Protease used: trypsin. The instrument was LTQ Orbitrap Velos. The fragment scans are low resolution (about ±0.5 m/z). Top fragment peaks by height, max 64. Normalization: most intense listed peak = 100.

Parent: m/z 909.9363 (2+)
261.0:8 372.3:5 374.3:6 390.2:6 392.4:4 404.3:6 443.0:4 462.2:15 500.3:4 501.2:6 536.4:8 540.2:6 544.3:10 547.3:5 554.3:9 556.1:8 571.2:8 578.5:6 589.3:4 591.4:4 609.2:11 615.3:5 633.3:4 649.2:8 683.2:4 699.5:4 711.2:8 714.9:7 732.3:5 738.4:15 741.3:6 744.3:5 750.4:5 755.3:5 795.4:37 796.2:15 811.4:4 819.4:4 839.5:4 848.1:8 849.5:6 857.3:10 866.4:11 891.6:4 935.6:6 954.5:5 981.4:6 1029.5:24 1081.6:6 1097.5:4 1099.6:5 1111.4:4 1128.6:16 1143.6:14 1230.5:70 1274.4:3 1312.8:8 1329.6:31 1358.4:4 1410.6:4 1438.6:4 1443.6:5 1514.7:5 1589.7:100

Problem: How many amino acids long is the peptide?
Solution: 15 residues long.

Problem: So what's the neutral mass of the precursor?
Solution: That works out to 1817.858 Da: (m/z − 1.00728) × 2.

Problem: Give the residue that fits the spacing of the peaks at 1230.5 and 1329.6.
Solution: gap=99.1; residue=valine (V); residue mass=99.1

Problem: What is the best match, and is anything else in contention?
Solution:
1. TQPYVSNYQEFDVTK (confidence 99%)

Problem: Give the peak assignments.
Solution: 1589.7 [y13], 1230.5 [y10], 795.4 [y13++], 1329.6 [y11], 1029.5 [y8], 738.4 [y6], 462.2 [y4], 1143.6 [y9], 866.4 [y7], 609.2 [y5], 571.2 [b5-H2O], 589.3 [b5]

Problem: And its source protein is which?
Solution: EF-hand domain-containing protein (CGC20_7700, A0A504Y519), residues 73 to 87 (not unique: other genes encoding it, 2).

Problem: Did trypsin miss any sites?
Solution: Count: 0.

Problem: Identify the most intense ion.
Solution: The peak at m/z 1589.7 belongs to y13, i.e. the last 13 residues (PYVSNYQEFDVTK), charge 1+.

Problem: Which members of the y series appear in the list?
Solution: y4, y5, y6, y7, y8, y9, y10, y11 and y13.